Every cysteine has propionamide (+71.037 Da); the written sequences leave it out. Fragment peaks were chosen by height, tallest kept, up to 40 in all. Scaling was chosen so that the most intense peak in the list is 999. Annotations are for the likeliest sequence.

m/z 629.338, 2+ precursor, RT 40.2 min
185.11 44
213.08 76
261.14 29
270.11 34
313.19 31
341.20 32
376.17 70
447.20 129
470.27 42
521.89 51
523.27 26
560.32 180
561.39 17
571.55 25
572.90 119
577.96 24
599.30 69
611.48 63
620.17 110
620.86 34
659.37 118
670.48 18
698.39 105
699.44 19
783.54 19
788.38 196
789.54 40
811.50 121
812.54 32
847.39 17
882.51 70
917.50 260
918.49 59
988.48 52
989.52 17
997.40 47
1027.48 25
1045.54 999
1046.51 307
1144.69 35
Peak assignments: {"y11": 1045.54, "y11 M+1": 1046.51, "y9": 917.50, "y8": 788.38, "y6": 560.32, "y5": 447.20, "b8": 811.50, "y12++": 572.90, "y7": 659.37, "parent-H2O++": 620.17, "b7": 698.39, "b2": 213.08, "b9": 882.51, "y4": 376.17, "b6": 599.30, "y9 M+1": 918.49, "y10": 988.48, "b10": 997.40, "a2": 185.11, "b5": 470.27, "y8 M+1": 789.54, "y12": 1144.69, "b3": 270.11, "b8 M+1": 812.54, "b4": 341.20, "a4": 313.19, "y3": 261.14, "y11++": 523.27, "y11-H2O": 1027.48, "b7 M+1": 699.44, "y6 M+1": 561.39, "y10 M+1": 989.52}
Best candidate: IVGAEEVLADGGK (confidence 0.99)
Modified residues: none | Calculated mass: 1256.6612 Da | Matched intensity: 93% | Backbone bonds with an ion: 10 of 12 | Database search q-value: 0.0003 | Stretches of unproven order: G11-K13

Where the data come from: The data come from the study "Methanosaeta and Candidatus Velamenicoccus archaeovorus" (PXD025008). The proteins underwent trypsin digestion. Recorded with CID fragmentation (instrument: LTQ Orbitrap Velos). Fragment m/z values are accurate only to about 0.5.